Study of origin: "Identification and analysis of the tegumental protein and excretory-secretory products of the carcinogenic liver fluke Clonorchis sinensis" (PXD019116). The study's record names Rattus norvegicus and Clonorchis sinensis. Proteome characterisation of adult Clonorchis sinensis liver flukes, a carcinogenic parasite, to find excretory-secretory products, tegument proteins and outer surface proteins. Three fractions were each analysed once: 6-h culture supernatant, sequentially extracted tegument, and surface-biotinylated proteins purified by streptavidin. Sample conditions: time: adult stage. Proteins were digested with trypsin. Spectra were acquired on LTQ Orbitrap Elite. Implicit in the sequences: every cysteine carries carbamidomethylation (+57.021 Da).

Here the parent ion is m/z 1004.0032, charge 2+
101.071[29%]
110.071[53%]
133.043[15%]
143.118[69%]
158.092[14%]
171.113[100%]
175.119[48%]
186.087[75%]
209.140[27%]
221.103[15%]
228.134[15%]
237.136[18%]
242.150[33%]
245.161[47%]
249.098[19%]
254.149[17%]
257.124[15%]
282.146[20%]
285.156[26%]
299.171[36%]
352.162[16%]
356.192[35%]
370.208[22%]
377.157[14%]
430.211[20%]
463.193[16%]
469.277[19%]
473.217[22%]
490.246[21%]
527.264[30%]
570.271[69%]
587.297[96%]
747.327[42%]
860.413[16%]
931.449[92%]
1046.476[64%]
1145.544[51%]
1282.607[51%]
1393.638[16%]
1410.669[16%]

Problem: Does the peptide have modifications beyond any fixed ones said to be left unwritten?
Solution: No, none to report.

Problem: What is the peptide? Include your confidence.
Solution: AVGQLQQHVDAICPPSMR (almost certain, 99%)

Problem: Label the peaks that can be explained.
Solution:
mz,ion
171.113,b2
587.297,y5
931.449,y8
186.087,int(GQ)
570.271,y5-NH3
143.118,a2
1046.476,y9
110.071,imm H
1282.607,y11
1145.544,y10
175.119,y1
747.327,y6
299.171,int(GQL)
356.192,b4
242.150,int(QL)
101.071,imm Q
209.140,int(HV-CO)
285.156,int(VGQ)
370.208,int(QLQ)
473.217,y4-NH3
490.246,y4
282.146,int(PPS)
469.277,b5
237.136,int(HV)
352.162,int(HVD)
1410.669,y12
860.413,y7
1393.638,y12-NH3
257.124,int(QQ)
228.134,b3
133.043,imm C(cam)
158.092,y1-NH3

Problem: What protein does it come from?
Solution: Dye-decolorizing peroxidase YfeX (CSKR_106515, A0A419PJB7, Clonorchis sinensis), residues 218 to 235.